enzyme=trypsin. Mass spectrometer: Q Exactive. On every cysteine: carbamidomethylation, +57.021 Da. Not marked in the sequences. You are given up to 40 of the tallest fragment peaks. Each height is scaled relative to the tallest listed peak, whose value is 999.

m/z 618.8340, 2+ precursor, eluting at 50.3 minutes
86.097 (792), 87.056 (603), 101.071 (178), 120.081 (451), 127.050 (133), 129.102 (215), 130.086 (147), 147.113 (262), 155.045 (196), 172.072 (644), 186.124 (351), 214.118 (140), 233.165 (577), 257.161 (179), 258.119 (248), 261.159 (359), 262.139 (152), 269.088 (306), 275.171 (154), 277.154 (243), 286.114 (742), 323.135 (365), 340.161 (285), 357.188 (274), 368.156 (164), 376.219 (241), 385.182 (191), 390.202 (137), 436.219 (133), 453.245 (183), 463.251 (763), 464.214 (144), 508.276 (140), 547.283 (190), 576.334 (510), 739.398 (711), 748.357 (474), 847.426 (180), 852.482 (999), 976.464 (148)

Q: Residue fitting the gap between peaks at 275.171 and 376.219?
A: The match is threonine (T): gap 101.048, residue mass 101.048.

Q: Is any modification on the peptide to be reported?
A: No reportable modification.

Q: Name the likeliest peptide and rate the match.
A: GNNVLYISTQK
Probability correct: 0.99
Other possibilities: nothing close

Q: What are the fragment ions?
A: 86.097 -> immonium L/I, 87.056 -> immonium N, 101.071 -> immonium Q, 129.102 -> y1-H2O, 130.086 -> y1-NH3, 147.113 -> y1, 155.045 -> b2-NH3, 172.072 -> b2, 186.124 -> int(NV-CO), 214.118 -> int(NV), 257.161 -> y2-H2O, 258.119 -> a3, 269.088 -> b3-NH3, 275.171 -> y2, 277.154 -> int(LY), 286.114 -> b3, 357.188 -> a4, 368.156 -> b4-NH3, 376.219 -> y3, 385.182 -> b4, 463.251 -> y4, 576.334 -> y5, 739.398 -> y6, 852.482 -> y7

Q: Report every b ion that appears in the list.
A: b2, b3 and b4.

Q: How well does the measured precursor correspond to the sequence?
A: The m/z calculates to 618.8328, so the error is +2.0 ppm.

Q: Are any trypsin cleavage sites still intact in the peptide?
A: Zero missed sites.

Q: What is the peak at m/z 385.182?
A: What appears at m/z 385.182 is b4, namely the first 4 residues (GNNV), charge 1+.